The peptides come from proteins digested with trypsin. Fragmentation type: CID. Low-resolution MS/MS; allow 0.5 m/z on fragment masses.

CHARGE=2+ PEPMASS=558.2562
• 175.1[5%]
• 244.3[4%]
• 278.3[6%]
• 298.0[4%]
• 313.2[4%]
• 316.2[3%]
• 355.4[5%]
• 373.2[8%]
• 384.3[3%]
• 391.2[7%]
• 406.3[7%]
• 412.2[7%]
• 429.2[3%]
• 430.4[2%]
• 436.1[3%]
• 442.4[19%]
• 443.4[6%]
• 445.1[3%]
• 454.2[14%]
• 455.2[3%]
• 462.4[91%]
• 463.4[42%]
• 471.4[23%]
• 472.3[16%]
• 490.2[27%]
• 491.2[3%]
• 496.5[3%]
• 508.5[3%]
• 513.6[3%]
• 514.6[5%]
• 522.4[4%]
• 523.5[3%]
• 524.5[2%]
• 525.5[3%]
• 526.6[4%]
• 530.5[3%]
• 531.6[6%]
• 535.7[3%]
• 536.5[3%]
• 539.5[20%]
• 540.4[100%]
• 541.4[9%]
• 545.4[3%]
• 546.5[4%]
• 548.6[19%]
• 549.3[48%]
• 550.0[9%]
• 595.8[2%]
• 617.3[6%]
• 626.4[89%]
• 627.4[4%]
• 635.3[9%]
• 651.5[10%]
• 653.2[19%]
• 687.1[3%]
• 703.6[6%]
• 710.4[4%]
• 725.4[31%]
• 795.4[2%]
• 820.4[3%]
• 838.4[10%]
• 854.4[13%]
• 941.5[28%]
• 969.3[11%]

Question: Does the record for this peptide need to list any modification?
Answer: None.

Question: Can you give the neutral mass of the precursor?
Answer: In daltons, 1114.498, from (m/z − 1.00728) × 2.

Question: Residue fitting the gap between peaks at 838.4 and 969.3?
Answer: The difference is 130.9, which corresponds to methionine (M), residue mass 131.0.

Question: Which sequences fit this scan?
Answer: SSSEVYGQMK 99%

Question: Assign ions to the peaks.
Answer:
175.1 b2
244.3 b3-H2O
373.2 b4-H2O
391.2 b4
406.3 y3
462.4 y8-H2O++
471.4 y8++
490.2 b5
491.2 b5 M+1
549.3 prec-H2O++
626.4 y5
627.4 y5 M+1
635.3 b6-H2O
653.2 b6
710.4 b7
725.4 y6
820.4 b8-H2O
838.4 b8
854.4 y7
941.5 y8
969.3 b9